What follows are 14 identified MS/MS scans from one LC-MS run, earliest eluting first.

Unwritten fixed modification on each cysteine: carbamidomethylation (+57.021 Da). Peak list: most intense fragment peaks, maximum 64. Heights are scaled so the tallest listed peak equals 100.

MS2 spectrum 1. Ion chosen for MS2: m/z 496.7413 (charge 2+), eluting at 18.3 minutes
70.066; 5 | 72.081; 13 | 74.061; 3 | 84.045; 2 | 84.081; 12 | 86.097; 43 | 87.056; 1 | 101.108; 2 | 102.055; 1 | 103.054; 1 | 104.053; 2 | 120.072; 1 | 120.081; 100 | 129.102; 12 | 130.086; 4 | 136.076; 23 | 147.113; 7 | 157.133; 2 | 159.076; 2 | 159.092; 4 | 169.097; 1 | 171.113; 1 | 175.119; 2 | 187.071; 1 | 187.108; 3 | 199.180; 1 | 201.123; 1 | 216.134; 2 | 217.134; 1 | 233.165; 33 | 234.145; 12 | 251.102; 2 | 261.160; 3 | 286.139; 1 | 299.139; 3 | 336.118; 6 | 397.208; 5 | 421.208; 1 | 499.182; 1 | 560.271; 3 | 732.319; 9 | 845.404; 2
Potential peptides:
- FLGDYYSK [0.99]
Peak assignments:
  120.081 Imm-F
  86.097 Imm-L/I
  233.165 a2
  136.076 Imm-Y
  84.081 Imm-K-NH3
  234.145 y2
  129.102 y1-H2O
  732.319 y6
  147.113 y1
  336.118 int GDY
  397.208 y3
  130.086 y1-NH3
  560.271 y4
  261.160 b2
  216.134 y2-H2O
  251.102 int YS
  845.404 y7
  101.108 Imm-K
  286.139 int LGD
  171.113 int LG
  499.182 int GDYY

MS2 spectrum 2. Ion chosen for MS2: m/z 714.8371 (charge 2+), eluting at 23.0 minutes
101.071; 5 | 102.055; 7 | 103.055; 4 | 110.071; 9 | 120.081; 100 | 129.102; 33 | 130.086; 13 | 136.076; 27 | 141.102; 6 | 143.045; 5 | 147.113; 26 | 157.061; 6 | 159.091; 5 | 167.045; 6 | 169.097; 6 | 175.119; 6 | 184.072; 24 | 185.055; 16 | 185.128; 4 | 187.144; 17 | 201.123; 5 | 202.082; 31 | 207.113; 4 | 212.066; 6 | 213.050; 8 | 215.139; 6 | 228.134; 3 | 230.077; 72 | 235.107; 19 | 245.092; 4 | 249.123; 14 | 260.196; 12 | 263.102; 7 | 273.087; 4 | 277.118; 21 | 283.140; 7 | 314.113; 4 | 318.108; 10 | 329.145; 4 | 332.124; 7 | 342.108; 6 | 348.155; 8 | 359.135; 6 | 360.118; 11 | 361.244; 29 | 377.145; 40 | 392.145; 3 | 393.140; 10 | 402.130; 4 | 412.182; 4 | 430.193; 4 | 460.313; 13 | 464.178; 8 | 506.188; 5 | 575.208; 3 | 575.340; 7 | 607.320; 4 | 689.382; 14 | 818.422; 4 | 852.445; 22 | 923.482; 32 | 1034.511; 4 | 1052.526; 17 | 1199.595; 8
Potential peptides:
- NDFEAYNDVTLK [0.99]
Peak assignments:
  120.081 Imm-F
  230.077 b2
  377.145 b3
  129.102 y1-H2O
  923.482 y8
  202.082 a2
  361.244 y3
  136.076 Imm-Y
  147.113 y1
  852.445 y7
  277.118 int FE
  235.107 int AY
  1052.526 y9
  187.144 int TL-CO
  249.123 int FE-CO
  689.382 y6
  130.086 y1-NH3
  460.313 y4
  260.196 y2
  360.118 b3-NH3
  393.140 int YND
  213.050 b2-NH3
  464.178 int AYND
  1199.595 y10
  348.155 int FEA
  102.055 Imm-E
  263.102 int DF
  575.340 y5
  215.139 int TL
  359.135 b3-H2O
  212.066 b2-H2O
  201.123 int VT
  506.188 b4
  207.113 int AY-CO
  1034.511 y9-H2O
  329.145 int NDV
  430.193 int NDVT
  392.145 int DFE

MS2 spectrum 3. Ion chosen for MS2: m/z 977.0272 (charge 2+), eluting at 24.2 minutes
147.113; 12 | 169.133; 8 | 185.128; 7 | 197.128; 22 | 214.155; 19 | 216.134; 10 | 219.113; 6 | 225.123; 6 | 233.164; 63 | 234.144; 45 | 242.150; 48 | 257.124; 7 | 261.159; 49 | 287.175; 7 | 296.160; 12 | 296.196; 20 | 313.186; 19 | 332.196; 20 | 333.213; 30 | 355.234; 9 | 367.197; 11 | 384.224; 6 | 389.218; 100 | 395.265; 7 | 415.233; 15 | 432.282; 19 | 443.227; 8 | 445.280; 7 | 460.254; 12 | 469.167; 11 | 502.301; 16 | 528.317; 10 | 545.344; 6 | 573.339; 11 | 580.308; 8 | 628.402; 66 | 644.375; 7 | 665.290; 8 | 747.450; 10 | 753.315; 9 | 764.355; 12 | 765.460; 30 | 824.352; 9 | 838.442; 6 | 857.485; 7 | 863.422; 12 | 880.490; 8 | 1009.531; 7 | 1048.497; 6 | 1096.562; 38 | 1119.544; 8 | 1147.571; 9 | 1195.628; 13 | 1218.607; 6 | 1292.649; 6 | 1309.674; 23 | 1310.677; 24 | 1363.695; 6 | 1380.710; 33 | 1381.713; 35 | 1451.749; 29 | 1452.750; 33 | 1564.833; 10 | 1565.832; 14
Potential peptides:
- FLQLAANVSEDHPVVVSK [0.99]
Peak assignments:
  389.218 b3
  628.402 y6
  233.164 a2
  261.159 b2
  242.150 int LQ
  234.144 y2
  1096.562 y10
  1381.713 y13+i
  1452.750 y14+i
  1380.710 y13
  333.213 y3
  765.460 y7
  1451.749 y14
  1310.677 y12+i
  1309.674 y12
  197.128 int PV
  296.196 int PVV
  214.155 int LQ-CO
  313.186 int QLA
  432.282 y4
  502.301 b4
  1565.832 y15+i
  1195.628 y11
  147.113 y1
  573.339 b5
  469.167 int SEDH
  747.450 y7-H2O
  216.134 y2-H2O
  1564.833 y15
  355.234 int LQL
  880.490 y8
  169.133 int PV-CO
  644.375 b6
  395.265 int PVVV
  1009.531 y9
  257.124 int AAN
  857.485 b8
  185.128 int LA
  838.442 y16-NH3^2
  1363.695 y13-NH3
  1292.649 y12-NH3
  545.344 a5
  384.224 int QLAA

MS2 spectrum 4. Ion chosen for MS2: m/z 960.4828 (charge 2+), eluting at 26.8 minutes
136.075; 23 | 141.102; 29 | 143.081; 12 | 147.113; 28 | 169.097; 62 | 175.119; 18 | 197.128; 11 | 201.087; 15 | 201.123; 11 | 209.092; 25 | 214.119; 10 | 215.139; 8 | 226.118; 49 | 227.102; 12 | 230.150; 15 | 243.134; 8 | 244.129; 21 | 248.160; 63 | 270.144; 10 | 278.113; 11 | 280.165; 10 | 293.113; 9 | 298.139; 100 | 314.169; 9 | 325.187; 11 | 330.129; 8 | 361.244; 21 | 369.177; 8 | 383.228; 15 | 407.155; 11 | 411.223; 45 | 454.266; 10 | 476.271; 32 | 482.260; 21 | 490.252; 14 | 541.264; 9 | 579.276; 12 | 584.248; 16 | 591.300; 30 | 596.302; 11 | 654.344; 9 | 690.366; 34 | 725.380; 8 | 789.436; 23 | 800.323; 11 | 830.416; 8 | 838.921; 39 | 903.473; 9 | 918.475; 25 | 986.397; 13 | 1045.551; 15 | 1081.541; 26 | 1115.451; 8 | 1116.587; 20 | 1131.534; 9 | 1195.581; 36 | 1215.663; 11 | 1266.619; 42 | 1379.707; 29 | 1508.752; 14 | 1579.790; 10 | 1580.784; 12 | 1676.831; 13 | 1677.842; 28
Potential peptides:
- DKPAELANYEVVDDITK [0.99]
Peak assignments:
  298.139 int PAE
  248.160 y2
  169.097 int PA
  226.118 b2-H2O
  411.223 int PAEL
  1266.619 y11
  838.921 y15^2
  1195.581 y10
  690.366 y6
  476.271 y4
  591.300 y5
  141.102 int PA-CO
  1379.707 y12
  147.113 y1
  1081.541 y9
  918.475 y8
  789.436 y7
  136.075 Imm-Y
  361.244 y3
  482.260 int PAELA
  244.129 b2
  201.087 int AE
  230.150 y2-H2O
  1508.752 y13
  1676.831 y15
  227.102 b2-NH3
  1580.784 y14+i
  596.302 int PAELAN
  278.113 int NY
  407.155 int NYE
  197.128 int IT-H2O
  1579.790 y14
  1131.534 b10
  293.113 int YE
  654.344 b6
  541.264 b5
  314.169 int AEL
  830.416 y15-NH3^2
  243.134 int EL
  725.380 b7
  215.139 int IT
  330.129 int VDD
Apparently also in the isolation window: AAVDEGYVAGGGTALVDVEK, 2+, precursor 960.98. Ions: b2 143.081, y4 490.252, y11 1045.551, y12 1116.587, y13 1215.663

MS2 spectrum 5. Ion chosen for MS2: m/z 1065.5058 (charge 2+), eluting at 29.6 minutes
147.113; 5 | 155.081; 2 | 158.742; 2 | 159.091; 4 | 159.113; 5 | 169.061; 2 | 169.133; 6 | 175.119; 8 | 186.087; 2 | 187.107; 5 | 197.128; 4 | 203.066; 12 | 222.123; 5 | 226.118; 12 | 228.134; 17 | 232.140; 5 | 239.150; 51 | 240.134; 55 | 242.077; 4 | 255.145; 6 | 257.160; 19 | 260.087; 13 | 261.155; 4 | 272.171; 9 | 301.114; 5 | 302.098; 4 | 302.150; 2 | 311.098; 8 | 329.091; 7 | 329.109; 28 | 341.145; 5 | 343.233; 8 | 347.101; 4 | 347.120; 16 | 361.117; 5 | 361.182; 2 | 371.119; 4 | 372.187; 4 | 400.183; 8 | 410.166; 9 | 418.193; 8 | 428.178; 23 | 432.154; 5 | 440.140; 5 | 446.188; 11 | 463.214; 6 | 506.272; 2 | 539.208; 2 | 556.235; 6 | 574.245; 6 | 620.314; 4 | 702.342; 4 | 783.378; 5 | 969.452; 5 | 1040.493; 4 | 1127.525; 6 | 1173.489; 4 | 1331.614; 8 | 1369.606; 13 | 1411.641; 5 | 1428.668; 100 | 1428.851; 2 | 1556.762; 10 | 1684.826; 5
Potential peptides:
- SDGSVQKPGFSAWYNSFPR [0.99]
Peak assignments:
  1428.668 y12
  329.109 b4-H2O
  428.178 b5-H2O
  257.160 int QK
  228.134 int VQ
  347.120 b4
  260.087 b3
  203.066 b2
  446.188 b5
  1556.762 y13
  272.171 y2
  418.193 a5
  175.119 y1
  1331.614 y11
  255.145 y2-NH3
  556.235 b6-H2O
  574.245 b6
  1127.525 y9
  969.452 y7
  1411.641 y12-NH3
  783.378 y6
  1684.826 y14
  187.107 int SV
  159.113 int SV-CO
  620.314 y5
  159.091 Imm-W
  242.077 b3-H2O
  1040.493 y8
  372.187 int GSVQ
  702.342 b7
  155.081 int PG
  506.272 y4
  302.150 int PGF
Apparently also in the isolation window: EGCVCDAGFVLSGDTCVPVGQCGCLHEGR, 3+, precursor 1066.12. Ions: y2 232.140, b3 347.101, y3 361.182, y10 1173.489, y12 1369.606

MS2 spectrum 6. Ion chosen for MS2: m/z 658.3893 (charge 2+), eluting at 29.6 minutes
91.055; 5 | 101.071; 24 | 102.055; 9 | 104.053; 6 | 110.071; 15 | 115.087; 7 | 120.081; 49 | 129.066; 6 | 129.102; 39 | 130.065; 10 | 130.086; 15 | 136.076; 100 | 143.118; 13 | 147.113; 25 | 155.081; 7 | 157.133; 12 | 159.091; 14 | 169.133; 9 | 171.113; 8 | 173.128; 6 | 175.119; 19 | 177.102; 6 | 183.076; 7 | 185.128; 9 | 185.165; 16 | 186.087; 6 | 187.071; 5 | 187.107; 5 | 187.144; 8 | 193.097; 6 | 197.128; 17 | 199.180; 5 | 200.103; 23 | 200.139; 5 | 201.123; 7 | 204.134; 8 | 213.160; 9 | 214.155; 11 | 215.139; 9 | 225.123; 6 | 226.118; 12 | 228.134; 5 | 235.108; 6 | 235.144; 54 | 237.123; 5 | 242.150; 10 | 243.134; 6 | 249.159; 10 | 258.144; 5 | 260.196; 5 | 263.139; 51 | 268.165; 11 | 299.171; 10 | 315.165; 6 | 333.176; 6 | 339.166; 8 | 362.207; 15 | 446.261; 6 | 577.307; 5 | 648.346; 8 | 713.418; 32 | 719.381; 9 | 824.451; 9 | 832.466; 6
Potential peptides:
- YVVIQPGILEGK [0.99]
Peak assignments:
  136.076 Imm-Y
  235.144 a2
  263.139 b2
  129.102 y1-H2O
  713.418 y7
  147.113 y1
  101.071 Imm-Q
  362.207 b3
  130.086 y1-NH3
  268.165 int PGI
  102.055 Imm-E
  824.451 y8-NH3
  204.134 y2
  333.176 y3
  446.261 y4
  315.165 y3-H2O
  187.107 y2-NH3

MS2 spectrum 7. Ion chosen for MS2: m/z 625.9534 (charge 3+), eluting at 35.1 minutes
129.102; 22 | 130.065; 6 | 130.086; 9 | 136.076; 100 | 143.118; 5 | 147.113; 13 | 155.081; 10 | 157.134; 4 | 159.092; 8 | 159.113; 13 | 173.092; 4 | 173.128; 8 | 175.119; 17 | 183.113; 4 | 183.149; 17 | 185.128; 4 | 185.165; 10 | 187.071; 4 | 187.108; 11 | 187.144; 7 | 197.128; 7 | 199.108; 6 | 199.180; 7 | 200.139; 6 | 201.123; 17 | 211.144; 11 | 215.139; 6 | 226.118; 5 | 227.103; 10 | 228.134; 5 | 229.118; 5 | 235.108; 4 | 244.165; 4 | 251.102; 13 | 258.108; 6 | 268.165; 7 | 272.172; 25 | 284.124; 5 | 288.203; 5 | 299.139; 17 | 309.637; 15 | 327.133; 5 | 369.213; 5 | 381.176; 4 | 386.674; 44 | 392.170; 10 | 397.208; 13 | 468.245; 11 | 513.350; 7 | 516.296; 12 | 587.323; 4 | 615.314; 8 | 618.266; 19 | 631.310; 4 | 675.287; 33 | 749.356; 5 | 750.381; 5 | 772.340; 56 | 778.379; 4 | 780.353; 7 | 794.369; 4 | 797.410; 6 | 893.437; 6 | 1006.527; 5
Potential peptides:
- YYPLGEAFYPGPECGR [0.90]
Peak assignments:
  136.076 Imm-Y
  772.340 y7
  386.674 y7^2
  675.287 y6
  618.266 y5
  175.119 y1
  183.149 int PL-CO
  299.139 a2
  309.637 y5^2
  397.208 int PLGE
  211.144 int PL
  468.245 int PLGEA
  155.081 int PG
  392.170 y3
  227.103 int PE
  615.314 int PLGEAF
  268.165 int PLG
  258.108 int GEA
  199.108 int PE-CO
  284.124 int GPE
  327.133 b2
  187.071 int GE
  794.369 b7
  381.176 int PGPE

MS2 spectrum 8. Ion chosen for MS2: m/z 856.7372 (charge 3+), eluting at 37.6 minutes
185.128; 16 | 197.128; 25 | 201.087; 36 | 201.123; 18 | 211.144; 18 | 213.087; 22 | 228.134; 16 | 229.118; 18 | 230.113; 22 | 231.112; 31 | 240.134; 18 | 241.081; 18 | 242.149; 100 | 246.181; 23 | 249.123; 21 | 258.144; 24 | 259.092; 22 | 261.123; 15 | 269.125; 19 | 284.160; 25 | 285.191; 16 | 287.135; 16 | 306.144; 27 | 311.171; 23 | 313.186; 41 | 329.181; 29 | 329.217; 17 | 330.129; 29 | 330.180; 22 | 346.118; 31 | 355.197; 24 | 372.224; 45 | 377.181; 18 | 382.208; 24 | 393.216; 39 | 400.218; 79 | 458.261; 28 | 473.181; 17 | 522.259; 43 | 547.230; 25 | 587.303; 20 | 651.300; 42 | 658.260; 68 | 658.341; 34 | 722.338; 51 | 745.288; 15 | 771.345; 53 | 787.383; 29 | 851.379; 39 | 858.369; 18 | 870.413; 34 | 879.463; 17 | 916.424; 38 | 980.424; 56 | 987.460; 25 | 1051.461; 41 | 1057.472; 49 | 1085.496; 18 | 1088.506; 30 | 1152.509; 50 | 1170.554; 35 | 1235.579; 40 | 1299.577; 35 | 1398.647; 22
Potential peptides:
- GLAASPGSACGQIVFTAEEAEEM[+15.9949]VK [0.99]
Peak assignments:
  242.149 b3
  400.218 b5
  980.424 y8
  722.338 y6
  1152.509 y10
  1057.472 b12
  372.224 a5
  522.259 y4
  651.300 y5
  313.186 b4
  1051.461 y9
  1235.579 y11-CH4SO
  393.216 y3
  851.379 y7
  916.424 y8-CH4SO
  1170.554 b13
  1299.577 y11
  658.341 y6-CH4SO
  346.118 int CGQ
  1088.506 y10-CH4SO
  330.129 int AEE
  787.383 y7-CH4SO
  458.261 y4-CH4SO
  987.460 y9-CH4SO
  382.208 b5-H2O
  246.181 y2
  1398.647 y12
  230.113 int AAS
  587.303 y5-CH4SO
  473.181 int PGSAC
  329.217 y3-CH4SO
  285.191 a4

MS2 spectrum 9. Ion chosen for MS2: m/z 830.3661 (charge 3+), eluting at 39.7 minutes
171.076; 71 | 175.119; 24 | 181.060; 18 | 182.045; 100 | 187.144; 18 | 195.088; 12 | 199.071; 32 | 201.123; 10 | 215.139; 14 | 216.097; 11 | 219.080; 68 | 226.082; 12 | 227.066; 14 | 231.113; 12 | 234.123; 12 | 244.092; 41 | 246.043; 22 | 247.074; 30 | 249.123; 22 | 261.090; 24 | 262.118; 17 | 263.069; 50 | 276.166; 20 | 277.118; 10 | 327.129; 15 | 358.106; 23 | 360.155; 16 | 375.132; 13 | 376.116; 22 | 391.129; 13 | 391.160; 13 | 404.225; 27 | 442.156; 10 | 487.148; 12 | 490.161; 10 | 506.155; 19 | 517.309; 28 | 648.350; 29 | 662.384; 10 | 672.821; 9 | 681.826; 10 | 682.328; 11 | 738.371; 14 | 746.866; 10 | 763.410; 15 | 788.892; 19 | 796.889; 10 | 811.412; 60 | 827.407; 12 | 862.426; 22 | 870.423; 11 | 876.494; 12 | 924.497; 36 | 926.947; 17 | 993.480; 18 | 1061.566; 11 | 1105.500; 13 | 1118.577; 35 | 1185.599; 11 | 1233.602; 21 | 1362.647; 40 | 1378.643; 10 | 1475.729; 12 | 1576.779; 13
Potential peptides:
- DM[+15.9949]QDMEFTIEDGHLYMLQTR [0.85]
- DMQDM[+15.9949]EFTIEDGHLYMLQTR [0.15]
Same sequence; the site is what is uncertain.
Peak assignments (first sequence):
  811.412 y6
  263.069 b2
  1362.647 y11
  924.497 y7
  1118.577 y9
  199.071 b2-CH4SO
  648.350 y5
  517.309 y4
  404.225 y3
  175.119 y1
  358.106 int DME-H2O
  862.426 y14^2
  376.116 int DME
  1233.602 y10
  276.166 y2
  506.155 b4
  788.892 y13^2
  926.947 y15^2
  327.129 b3-CH4SO
  738.371 y12^2
  375.132 int QDM
  1105.500 y18-NH3^2
  1576.779 y13
  391.129 b3
  1475.729 y12
  682.328 y11^2+i
  681.826 y11^2
  442.156 b4-CH4SO
  672.821 y11-H2O^2

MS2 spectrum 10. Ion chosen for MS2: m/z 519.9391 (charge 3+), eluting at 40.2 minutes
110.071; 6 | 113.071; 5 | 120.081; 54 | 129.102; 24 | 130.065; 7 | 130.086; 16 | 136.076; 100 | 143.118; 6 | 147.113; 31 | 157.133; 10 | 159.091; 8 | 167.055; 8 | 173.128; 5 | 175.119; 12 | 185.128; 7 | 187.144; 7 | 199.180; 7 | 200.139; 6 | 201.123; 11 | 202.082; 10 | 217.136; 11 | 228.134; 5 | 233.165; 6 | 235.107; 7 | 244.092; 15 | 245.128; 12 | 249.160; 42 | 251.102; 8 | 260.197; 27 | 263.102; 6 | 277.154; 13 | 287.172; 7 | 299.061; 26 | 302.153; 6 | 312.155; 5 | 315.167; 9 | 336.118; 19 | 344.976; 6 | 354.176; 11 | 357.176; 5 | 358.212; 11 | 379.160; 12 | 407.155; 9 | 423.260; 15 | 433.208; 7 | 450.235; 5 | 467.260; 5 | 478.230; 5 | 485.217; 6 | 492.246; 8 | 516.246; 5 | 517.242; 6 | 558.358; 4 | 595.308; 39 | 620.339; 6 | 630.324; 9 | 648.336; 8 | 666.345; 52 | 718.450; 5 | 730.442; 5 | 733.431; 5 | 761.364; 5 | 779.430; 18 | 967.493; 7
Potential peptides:
- IYSGGLGMLAGDYLK [0.99]
Peak assignments:
  136.076 Imm-Y
  666.345 y6
  249.160 a2
  595.308 y5
  147.113 y1
  260.197 y2
  129.102 y1-H2O
  336.118 int GDY
  779.430 y7
  130.086 y1-NH3
  244.092 int AGD
  423.260 y3
  277.154 b2
  202.082 int SGG
  157.133 int LA-CO
  630.324 b7-H2O
  315.167 int SGGL
  407.155 int AGDY
  648.336 b7
  251.102 int YS
  185.128 int LA
  967.493 y9
  620.339 a7
  302.153 int LGM
  357.176 int LAGD
  228.134 int GGL
  450.235 a5
  478.230 b5
  761.364 b8-H2O

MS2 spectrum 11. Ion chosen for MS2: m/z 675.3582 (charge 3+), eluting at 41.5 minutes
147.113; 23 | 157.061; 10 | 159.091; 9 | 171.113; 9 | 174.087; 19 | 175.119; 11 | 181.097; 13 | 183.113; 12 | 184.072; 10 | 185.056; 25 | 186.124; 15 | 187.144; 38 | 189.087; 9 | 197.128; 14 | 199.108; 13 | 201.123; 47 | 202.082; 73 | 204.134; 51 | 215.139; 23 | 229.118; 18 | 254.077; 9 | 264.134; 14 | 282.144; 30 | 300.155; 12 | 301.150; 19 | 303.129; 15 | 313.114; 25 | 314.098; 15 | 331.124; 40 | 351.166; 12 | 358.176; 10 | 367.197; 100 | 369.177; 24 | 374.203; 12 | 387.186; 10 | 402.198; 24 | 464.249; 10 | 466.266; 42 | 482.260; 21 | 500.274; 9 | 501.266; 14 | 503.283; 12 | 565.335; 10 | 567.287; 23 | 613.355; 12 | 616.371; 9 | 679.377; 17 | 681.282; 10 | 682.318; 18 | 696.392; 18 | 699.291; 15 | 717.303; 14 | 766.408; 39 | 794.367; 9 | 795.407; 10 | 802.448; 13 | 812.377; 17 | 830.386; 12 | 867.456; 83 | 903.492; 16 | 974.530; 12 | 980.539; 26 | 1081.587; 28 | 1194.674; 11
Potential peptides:
- NSEPTTSILTITSNVVYGK [0.99]
Peak assignments:
  367.197 y3
  867.456 y8
  202.082 b2
  204.134 y2
  201.123 int SI
  466.266 y4
  331.124 b3
  766.408 y7
  187.144 int LT-CO
  282.144 int PTT-H2O
  1081.587 y10
  980.539 y9
  185.056 b2-NH3
  313.114 b3-H2O
  402.198 int TSNV
  147.113 y1
  215.139 int LT
  482.260 y9-NH3^2
  174.087 a2
  301.150 int SNV
  679.377 y6
  812.377 b8-H2O
  314.098 b3-NH3
  186.124 y2-H2O
  699.291 b7-H2O
  303.129 a3
  197.128 int LT-H2O
  717.303 b7
  181.097 int PT-H2O
  199.108 int PT
  183.113 int SI-H2O
  300.155 int PTT
  830.386 b8
  613.355 int PTTSIL
  1194.674 y11
  565.335 y5
  387.186 int PTTS
  184.072 b2-H2O
  500.274 int PTTSI
  189.087 int TS
  171.113 int PT-CO

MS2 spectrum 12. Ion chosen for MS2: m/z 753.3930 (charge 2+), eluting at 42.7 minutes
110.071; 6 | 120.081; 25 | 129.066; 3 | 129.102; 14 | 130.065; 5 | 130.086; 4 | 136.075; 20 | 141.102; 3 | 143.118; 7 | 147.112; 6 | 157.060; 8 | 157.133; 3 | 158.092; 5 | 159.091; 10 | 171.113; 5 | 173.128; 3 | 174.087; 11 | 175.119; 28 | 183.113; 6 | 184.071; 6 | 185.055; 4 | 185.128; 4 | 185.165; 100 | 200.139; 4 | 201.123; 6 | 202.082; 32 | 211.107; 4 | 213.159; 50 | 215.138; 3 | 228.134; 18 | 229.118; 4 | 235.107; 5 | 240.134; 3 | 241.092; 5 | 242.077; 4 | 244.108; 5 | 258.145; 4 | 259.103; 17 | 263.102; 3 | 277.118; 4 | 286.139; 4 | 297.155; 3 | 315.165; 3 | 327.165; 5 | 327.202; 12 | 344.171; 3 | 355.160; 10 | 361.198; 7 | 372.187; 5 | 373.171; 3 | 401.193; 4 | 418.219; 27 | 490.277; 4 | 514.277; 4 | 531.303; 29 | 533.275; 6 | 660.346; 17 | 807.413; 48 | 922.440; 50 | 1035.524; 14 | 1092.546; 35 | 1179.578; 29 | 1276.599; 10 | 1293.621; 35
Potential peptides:
- VLNSGLDFELGWR [0.99]
Peak assignments:
  185.165 a2
  922.440 y7
  213.159 b2
  807.413 y6
  1092.546 y9
  1293.621 y11
  202.082 int NS
  1179.578 y10
  531.303 y4
  175.119 y1
  418.219 y3
  120.081 Imm-F
  228.134 int LN
  660.346 y5
  259.103 int NSG
  1035.524 y8
  327.202 b3
  174.087 int NS-CO
  1276.599 y11-NH3
  159.091 Imm-W
  143.118 int GL-CO
  361.198 y2
  201.123 int LD-CO
  184.071 int NS-H2O
  372.187 int LNSG
  158.092 y1-NH3
  171.113 int GL
  244.108 int GW
  241.092 int NSG-H2O
  235.107 int DF-CO
  200.139 int LN-CO
  229.118 int LD
  258.145 int SGL
  514.277 y4-NH3
  277.118 int FE
  286.139 int GLD
  401.193 y3-NH3
  240.134 int SGL-H2O
  344.171 y2-NH3
  263.102 int DF
  373.171 int SGLD
  315.165 int LNS
  297.155 int LNS-H2O

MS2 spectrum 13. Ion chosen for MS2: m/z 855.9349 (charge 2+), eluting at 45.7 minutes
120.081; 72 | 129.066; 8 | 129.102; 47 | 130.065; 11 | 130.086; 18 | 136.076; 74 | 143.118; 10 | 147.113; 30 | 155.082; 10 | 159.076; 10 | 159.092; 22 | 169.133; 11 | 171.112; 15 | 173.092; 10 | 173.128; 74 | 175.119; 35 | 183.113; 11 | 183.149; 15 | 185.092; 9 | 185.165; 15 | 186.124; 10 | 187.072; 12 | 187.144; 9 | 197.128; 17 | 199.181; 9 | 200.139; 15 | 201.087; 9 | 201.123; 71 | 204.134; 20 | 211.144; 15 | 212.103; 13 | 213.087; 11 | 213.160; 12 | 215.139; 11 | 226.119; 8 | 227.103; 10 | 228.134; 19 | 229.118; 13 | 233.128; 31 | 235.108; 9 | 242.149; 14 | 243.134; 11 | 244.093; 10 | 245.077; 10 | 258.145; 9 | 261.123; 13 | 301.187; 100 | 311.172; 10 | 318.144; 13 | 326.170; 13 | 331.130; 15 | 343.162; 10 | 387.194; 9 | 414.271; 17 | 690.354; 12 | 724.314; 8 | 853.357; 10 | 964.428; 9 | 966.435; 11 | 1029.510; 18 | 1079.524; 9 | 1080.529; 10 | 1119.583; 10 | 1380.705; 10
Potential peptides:
- SIMPYGCFVEILPGK [0.99]
Peak assignments:
  301.187 y3
  173.128 a2
  136.076 Imm-Y
  120.081 Imm-F
  201.123 b2
  129.102 y1-H2O
  233.128 int PY-CO
  147.113 y1
  204.134 y2
  130.086 y1-NH3
  414.271 y4
  211.144 int LP
  183.149 int LP-CO
  261.123 int PY
  229.118 int VE
  318.144 int PYG
  690.354 y12^2
  183.113 b2-H2O
  243.134 int EI
  215.139 int EI-CO
  186.124 y2-H2O
  155.082 int PG
  1119.583 y10
  724.314 int PYGCFV

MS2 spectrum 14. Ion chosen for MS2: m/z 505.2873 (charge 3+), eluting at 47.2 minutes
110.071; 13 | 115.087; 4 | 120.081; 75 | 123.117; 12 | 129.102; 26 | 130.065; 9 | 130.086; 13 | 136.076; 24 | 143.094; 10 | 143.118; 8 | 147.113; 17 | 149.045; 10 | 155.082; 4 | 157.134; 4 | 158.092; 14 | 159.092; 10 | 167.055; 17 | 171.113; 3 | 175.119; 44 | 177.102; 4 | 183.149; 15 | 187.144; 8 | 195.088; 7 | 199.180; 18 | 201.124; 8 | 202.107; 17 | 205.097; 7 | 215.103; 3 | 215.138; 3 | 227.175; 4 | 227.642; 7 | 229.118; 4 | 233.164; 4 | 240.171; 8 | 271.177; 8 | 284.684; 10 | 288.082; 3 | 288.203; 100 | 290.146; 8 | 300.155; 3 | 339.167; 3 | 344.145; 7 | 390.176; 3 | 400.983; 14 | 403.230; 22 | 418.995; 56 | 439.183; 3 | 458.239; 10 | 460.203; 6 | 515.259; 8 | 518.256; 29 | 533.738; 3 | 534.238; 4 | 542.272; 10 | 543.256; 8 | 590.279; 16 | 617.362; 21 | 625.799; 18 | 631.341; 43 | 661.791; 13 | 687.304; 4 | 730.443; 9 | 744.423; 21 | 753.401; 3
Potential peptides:
- FGQGLGPILLDDLR [0.99]
Peak assignments:
  288.203 y2
  120.081 Imm-F
  175.119 y1
  631.341 y5
  518.256 y4
  403.230 y3
  744.423 y6
  199.180 int IL-CO
  158.092 y1-NH3
  542.272 b6-H2O
  201.124 int LD-CO
  143.118 int GL-CO
  271.177 y2-NH3
  543.256 b6-NH3
  205.097 b2
  344.145 int LDD
  177.102 a2
  227.175 int IL
  229.118 int LD
  155.082 int GP
  171.113 int GL
  390.176 b4

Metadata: Protease used: trypsin. Note that the data were acquired on Q Exactive with HCD fragmentation.